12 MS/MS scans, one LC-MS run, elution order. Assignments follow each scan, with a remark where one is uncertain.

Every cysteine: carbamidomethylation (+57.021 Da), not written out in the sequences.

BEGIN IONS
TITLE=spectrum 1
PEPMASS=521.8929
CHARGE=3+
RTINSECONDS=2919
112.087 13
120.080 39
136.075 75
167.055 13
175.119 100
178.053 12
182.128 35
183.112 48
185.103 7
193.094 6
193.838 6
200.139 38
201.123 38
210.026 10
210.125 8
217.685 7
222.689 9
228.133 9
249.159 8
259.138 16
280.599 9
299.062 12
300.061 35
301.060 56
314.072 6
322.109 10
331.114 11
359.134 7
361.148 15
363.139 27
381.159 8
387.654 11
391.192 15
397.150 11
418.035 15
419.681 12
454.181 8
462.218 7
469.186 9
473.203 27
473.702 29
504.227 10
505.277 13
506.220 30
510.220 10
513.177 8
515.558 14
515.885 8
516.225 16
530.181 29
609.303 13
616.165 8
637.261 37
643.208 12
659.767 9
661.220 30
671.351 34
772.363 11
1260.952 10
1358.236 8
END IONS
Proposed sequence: QVLGNDYIMDSER with an aluminium ion in place of three protons (+23.958 Da); the site is not settled
P(correct): 90%
Also possible: nothing close
Annotation: 175.119 is y1; 136.075 is Y immonium; 200.139 is a2; 661.220 is y5; 506.220 is internal NDYI; 530.181 is y4; 516.225 is parent-NH3+++; 391.192 is y3; 112.087 is R-NH3 immonium; 609.303 is b6-H2O; 643.208 is y5-H2O; 387.654 is y6++; 772.363 is b7-H2O; 331.114 is y5++; 322.109 is y5-H2O++; 228.133 is b2; 659.767 is y11-H2O++; 469.186 is y7++; 515.885 is parent-H2O+++; 210.125 is b2-H2O

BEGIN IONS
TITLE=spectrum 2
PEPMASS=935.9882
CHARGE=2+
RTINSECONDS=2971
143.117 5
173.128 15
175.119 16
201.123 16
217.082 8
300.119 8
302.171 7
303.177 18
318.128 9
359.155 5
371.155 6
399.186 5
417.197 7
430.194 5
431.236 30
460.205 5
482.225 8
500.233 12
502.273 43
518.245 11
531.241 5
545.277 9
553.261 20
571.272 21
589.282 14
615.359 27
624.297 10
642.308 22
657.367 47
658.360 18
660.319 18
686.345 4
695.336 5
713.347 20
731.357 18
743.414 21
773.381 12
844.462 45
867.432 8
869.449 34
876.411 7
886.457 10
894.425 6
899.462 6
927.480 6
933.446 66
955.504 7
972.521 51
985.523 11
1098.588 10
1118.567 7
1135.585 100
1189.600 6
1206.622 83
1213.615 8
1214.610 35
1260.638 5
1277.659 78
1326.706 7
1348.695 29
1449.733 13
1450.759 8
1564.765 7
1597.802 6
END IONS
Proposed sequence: MK(me)EAALDIVNDPNGITR
P(correct): 75%
Also possible: MKE(me)AALDIVNDPNGITR (10%)
Annotation (top candidate): 657.367 is y6; 1214.610 is b11; 869.449 is b8-NH3; 713.347 is b13++; 658.360 is b6; 175.119 is y1; 773.381 is b7; 985.523 is b9; 1098.588 is y10; 886.457 is b8; 545.277 is b5; 1450.759 is y14-H2O; 1213.615 is y11; 1326.706 is y12; 927.480 is parent-NH3++; 1597.802 is y15

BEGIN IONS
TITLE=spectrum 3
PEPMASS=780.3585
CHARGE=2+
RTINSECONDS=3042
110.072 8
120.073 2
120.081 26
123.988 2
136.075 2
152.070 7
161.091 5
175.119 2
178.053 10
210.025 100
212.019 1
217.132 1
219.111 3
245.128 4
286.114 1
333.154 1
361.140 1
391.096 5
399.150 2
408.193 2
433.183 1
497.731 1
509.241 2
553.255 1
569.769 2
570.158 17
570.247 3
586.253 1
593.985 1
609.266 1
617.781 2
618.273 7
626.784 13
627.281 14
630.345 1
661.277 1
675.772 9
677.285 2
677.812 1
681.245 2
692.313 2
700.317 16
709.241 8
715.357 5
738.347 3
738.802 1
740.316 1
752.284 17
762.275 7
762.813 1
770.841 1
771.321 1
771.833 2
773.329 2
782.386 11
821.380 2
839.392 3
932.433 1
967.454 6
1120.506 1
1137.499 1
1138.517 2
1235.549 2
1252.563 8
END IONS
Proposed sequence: FPYTTQTQGNNFAA
P(correct): 98%
Also possible: nothing close
PTMs: none
Molecular formula: C70H98N18O23
Mass error: -1.8 ppm
Peptide ends: one end was not made by the enzyme
Order not shown by the fragments: F1-P2, T5-Q6, G9-N10
Annotation: 120.081 is F immonium; 1252.563 is b11; 967.454 is b8; 161.091 is y2; 245.128 is b2; 738.347 is b6; 839.392 is b7; 1138.517 is b10; 509.241 is b4; 821.380 is b7-H2O; 408.193 is b3; 136.075 is Y immonium; 217.132 is a2; 1120.506 is b10-H2O

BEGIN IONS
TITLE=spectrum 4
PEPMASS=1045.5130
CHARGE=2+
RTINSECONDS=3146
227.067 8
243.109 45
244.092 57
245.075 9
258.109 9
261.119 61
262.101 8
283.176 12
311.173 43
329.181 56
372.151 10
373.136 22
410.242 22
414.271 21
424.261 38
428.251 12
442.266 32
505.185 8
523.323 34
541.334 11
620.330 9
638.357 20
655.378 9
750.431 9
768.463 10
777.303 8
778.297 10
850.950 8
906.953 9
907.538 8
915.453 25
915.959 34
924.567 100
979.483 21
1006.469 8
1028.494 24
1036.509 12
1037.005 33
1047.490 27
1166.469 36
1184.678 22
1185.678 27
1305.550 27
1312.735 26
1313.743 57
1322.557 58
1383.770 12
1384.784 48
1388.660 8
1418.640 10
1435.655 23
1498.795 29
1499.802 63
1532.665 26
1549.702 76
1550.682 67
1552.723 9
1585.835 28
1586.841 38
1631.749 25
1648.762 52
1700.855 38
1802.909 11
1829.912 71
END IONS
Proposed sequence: LGGTIVNIRPYQADSN(deam)EQN
P(correct): 99%
Also possible: nothing close
PTMs: deamidation on N16
Molecular formula: C88H140N26O33
Mass error: +1.8 ppm
Order not shown by the fragments: L1-T4, P10-Y11
Annotation: 924.567 is b9; 1549.702 is y13; 1829.912 is b17; 261.119 is y2; 1322.557 is y11; 244.092 is y2-NH3; 329.181 is b4; 1648.762 is y14; 243.109 is y2-H2O; 311.173 is b4-H2O; 424.261 is b5-H2O; 1700.855 is b16; 1586.841 is b15 13C; 1166.469 is y10; 523.323 is b6-H2O; 915.959 is b17++ 13C; 1037.005 is parent-NH3++; 442.266 is b5; 1498.795 is b14; 1585.835 is b15; 1185.678 is b11 13C; 1305.550 is y11-NH3; 1312.735 is b12; 1532.665 is y13-NH3; 915.453 is b17++; 1631.749 is y14-NH3; 1435.655 is y12; 1184.678 is b11; 373.136 is y3-NH3; 979.483 is b18++; 414.271 is a5; 638.357 is b7-NH3; 428.251 is internal TIVN; 1383.770 is b13; 1036.509 is parent-H2O++; 541.334 is b6; 778.297 is y7; 1418.640 is y12-NH3; 768.463 is b8; 372.151 is y3-H2O; 245.075 is internal N(deam)E; 258.109 is internal EQ; 906.953 is b17-NH3++; 655.378 is b7; 907.538 is b9-NH3; 850.950 is b16++; 227.067 is internal N(deam)E-H2O; 505.185 is y4

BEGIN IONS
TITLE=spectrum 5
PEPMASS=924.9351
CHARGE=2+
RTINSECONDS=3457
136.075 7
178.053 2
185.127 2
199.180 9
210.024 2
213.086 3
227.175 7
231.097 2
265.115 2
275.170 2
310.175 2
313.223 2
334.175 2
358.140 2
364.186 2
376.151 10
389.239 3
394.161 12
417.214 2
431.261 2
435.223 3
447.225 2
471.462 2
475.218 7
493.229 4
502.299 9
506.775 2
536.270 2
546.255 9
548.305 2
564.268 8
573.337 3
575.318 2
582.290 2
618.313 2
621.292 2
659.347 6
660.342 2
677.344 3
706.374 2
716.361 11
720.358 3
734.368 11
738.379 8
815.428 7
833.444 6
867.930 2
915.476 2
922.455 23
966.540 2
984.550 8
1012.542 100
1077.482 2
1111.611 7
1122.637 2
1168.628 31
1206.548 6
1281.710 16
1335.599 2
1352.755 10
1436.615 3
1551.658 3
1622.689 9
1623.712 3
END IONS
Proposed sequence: ILADTEEDH(ox)AYWLEK
P(correct): 35%
Also possible: nothing close
Annotation: 199.180 is a2; 1622.689 is y13; 738.379 is y5; 227.175 is b2; 136.075 is Y immonium; 1206.548 is y9; 389.239 is y3; 1551.658 is y12; 1436.615 is y11; 1335.599 is y10; 575.318 is y4; 1077.482 is y8

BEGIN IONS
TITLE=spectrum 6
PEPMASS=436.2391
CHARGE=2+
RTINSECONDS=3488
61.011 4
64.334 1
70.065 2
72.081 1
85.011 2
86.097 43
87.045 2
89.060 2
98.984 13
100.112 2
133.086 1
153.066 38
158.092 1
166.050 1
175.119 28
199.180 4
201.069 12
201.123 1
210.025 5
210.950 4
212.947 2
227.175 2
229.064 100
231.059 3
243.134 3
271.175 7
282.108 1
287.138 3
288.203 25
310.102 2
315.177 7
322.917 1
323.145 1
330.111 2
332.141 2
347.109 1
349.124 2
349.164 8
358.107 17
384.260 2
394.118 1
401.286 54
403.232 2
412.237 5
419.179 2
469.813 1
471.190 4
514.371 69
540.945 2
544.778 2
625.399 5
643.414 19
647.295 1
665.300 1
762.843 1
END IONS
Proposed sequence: D(-h2o)MEIILR
P(correct): 90%
Also possible: nothing close
PTMs: dehydration on D1
Molecular formula: C38H66N10O11S
Mass error: +0.4 ppm
Order not shown by the fragments: D1-M2
Annotation: 229.064 is b2; 514.371 is y4; 401.286 is y3; 86.097 is L/I immonium; 175.119 is y1; 288.203 is y2; 643.414 is y5; 358.107 is b3; 201.069 is a2; 271.175 is y2-NH3; 625.399 is y5-H2O; 199.180 is internal II-CO; 471.190 is b4; 243.134 is internal EI; 227.175 is internal II; 330.111 is a3; 384.260 is y3-NH3; 158.092 is y1-NH3

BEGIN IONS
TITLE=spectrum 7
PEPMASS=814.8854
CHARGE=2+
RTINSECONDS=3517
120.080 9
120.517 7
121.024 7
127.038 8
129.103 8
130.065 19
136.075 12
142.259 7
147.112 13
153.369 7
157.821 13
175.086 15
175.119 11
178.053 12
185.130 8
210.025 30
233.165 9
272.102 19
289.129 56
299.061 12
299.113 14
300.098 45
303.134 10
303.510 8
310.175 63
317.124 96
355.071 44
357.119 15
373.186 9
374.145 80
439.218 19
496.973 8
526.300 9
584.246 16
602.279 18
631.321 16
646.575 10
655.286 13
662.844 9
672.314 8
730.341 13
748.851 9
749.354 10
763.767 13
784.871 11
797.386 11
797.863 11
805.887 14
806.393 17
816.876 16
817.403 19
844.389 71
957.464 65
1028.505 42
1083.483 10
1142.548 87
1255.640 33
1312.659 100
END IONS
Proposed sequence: NW(ox)GLNALNQYEYK
P(correct): 75%
Also possible: nothing close
Annotation: 1312.659 is y11; 317.124 is b2; 1142.548 is y9; 374.145 is b3; 844.389 is y6; 957.464 is y7; 310.175 is y2; 289.129 is a2; 300.098 is b2-NH3; 1028.505 is y8; 1255.640 is y10; 439.218 is y3; 602.279 is y4; 806.393 is parent-H2O++ 13C; 584.246 is b5-NH3; 357.119 is b3-NH3; 805.887 is parent-H2O++; 299.113 is b2-H2O; 655.286 is b6-NH3; 730.341 is y5; 147.112 is y1; 136.075 is Y immonium; 749.354 is y12-NH3++; 748.851 is y12-H2O++; 373.186 is internal W(ox)GL; 672.314 is b6; 185.130 is internal AL; 129.103 is y1-H2O

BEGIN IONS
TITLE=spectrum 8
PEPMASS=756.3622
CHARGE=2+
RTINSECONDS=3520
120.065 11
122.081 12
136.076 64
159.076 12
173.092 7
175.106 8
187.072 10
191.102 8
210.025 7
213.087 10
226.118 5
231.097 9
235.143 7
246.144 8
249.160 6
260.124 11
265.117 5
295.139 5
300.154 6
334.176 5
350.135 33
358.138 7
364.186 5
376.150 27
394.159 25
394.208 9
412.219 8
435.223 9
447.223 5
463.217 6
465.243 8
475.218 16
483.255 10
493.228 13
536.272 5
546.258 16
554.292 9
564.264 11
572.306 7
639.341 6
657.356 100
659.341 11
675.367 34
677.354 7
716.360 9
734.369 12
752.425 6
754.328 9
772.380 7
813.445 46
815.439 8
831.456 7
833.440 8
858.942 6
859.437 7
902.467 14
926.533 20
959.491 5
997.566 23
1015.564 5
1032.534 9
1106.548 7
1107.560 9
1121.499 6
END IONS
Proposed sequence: GEYLSGSQLDALSAT
P(correct): 80%
Also possible: nothing close
Annotation: 136.076 is Y immonium; 350.135 is b3; 493.228 is internal EYLS; 159.076 is a2; 120.065 is y1; 260.124 is y3-H2O; 187.072 is b2; 435.223 is a4; 191.102 is y2; 173.092 is y2-H2O; 1121.499 is b11; 300.154 is internal LDA; 463.217 is b4; 364.186 is internal YLS

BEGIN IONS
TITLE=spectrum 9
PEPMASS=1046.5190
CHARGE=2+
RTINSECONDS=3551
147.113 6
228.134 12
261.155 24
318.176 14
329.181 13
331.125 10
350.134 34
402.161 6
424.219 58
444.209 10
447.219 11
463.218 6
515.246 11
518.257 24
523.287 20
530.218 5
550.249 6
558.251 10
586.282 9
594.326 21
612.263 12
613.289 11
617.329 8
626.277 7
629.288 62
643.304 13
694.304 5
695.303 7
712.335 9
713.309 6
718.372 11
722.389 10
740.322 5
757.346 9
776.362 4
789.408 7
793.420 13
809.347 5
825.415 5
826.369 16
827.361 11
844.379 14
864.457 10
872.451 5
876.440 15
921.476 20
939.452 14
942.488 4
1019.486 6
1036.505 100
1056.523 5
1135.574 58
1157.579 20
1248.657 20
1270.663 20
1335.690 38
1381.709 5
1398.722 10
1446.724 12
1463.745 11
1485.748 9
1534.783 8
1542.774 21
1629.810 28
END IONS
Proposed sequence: GEYLSGSQLD(-h2o)ALSATVAEGNK
P(correct): 85%
Also possible: nothing close
PTMs: dehydration on D10
Molecular formula: C89H142N24O34
Mass error: +5.5 ppm
Order not shown by the fragments: G1-Y3, D10-L12
Annotation: 350.134 is b3; 1629.810 is y17; 518.257 is y5; 261.155 is y2; 1542.774 is y16; 1157.579 is y12; 1270.663 is y13; 876.440 is y9; 318.176 is y3; 329.181 is internal SQL; 447.219 is y4; 718.372 is y7; 1398.722 is y14; 1485.748 is y15; 617.329 is y6; 789.408 is y8; 147.113 is y1; 463.218 is b4; 550.249 is b5; 694.304 is b7

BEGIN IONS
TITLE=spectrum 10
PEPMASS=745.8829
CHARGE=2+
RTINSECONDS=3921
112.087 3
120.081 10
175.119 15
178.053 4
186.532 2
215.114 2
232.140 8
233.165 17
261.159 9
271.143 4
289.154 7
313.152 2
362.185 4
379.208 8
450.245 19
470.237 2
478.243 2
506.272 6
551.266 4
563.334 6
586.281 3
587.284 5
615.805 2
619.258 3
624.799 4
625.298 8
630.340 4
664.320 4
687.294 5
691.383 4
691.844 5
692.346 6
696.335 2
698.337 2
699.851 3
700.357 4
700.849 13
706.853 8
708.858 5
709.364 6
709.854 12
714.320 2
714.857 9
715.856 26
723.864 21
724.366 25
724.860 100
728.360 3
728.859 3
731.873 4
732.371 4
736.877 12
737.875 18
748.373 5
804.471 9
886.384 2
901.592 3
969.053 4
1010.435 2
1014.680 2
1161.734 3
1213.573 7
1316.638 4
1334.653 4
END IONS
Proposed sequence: FLSSTELQIAFGR with a sodium ion in place of a proton (+21.982 Da); the site is not settled
P(correct): 90%
Also possible: nothing close
Annotation: 450.245 is y4; 233.165 is a2; 175.119 is y1; 736.877 is parent-H2O++; 120.081 is F immonium; 261.159 is b2; 804.471 is y7; 232.140 is y2; 379.208 is y3; 1213.573 is y11-NH3; 563.334 is y5; 687.294 is b6; 1316.638 is b12; 362.185 is y3-NH3; 691.383 is y6; 112.087 is R-NH3 immonium; 215.114 is y2-NH3; 615.805 is y11++

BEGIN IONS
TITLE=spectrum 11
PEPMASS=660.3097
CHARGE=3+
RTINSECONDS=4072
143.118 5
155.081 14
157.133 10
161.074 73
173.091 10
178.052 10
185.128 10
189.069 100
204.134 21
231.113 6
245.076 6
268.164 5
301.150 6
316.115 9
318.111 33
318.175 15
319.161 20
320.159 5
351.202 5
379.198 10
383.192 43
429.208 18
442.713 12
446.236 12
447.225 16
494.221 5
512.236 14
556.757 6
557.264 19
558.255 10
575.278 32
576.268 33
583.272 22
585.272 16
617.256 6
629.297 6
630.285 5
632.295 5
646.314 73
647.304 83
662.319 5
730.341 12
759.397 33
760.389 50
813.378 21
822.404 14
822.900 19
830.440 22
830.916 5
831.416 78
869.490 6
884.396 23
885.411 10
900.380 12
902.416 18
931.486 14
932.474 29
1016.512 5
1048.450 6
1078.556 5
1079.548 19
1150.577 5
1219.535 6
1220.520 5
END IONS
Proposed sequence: GMEPGIDEAFTALAEQNGK as its M+1 isotope
P(correct): 30%
Also possible: GMEPGIDEAFTALAEQN(deam)GK (25%)
Annotation (top candidate): 189.069 is b2; 831.416 is y16++ 13C; 646.314 is y6; 161.074 is a2; 383.192 is internal PGID; 318.111 is b3; 759.397 is y7; 575.278 is y5; 830.440 is y8; 583.272 is internal PGIDEA; 204.134 is y2; 557.264 is y5-H2O; 822.900 is y16-NH3++ 13C; 429.208 is y4-NH3; 585.272 is b6; 318.175 is y3; 822.404 is y16-NH3++; 512.236 is internal PGIDE; 155.081 is internal PG; 931.486 is y9; 446.236 is y4; 900.380 is b9; 558.255 is y5-NH3; 157.133 is internal AL-CO; 185.128 is internal AL; 173.091 is internal TA; 316.115 is internal DEA; 301.150 is y3-NH3; 1219.535 is b12; 629.297 is y6-NH3; 245.076 is internal DE; 320.159 is internal AFT; 268.164 is internal PGI; 830.916 is y16++; 1078.556 is y10

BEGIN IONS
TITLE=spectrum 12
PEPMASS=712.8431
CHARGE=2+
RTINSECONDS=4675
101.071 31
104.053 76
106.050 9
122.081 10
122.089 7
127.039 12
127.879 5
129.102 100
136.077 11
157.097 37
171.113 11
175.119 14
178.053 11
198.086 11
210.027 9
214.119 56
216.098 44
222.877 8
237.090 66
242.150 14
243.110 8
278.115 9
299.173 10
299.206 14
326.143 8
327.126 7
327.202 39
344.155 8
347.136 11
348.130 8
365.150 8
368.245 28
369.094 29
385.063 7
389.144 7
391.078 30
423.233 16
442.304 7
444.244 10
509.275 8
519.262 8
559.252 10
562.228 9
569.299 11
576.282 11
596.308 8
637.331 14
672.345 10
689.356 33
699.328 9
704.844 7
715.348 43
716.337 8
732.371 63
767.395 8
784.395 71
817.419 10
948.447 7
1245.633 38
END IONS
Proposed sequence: (carb)-IGLQNYLQSQMS
P(correct): 90%
Also possible: nothing close
PTMs: carbamylation on the N-terminus
Molecular formula: C60H97N17O21S
Mass error: -3.4 ppm
Order not shown by the fragments: Q4-N5, L7-S9
Annotation: 129.102 is a1; 104.053 is M immonium; 237.090 is y2; 732.371 is b6; 214.119 is b2; 216.098 is internal QS; 715.348 is b6-NH3; 327.202 is b3; 157.097 is b1; 101.071 is Q immonium; 242.150 is internal LQ; 299.206 is a3; 347.136 is y3-H2O; 136.077 is Y immonium; 171.113 is internal GL; 569.299 is b5; 198.086 is internal QS-H2O; 299.173 is internal GLQ; 562.228 is y5-H2O; 278.115 is internal NY; 106.050 is y1; 344.155 is internal QSQ; 326.143 is internal QSQ-H2O; 365.150 is y3; 243.110 is internal QN

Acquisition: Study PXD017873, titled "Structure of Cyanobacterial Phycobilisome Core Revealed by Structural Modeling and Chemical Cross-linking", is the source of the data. organism=Synechocystis sp. PCC 6803 substr. GT-S. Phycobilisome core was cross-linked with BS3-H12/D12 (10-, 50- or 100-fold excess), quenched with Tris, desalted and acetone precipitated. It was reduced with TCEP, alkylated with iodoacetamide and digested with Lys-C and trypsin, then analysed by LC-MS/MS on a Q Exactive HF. The proteins underwent trypsin digestion. Data were collected on Q Exactive HF.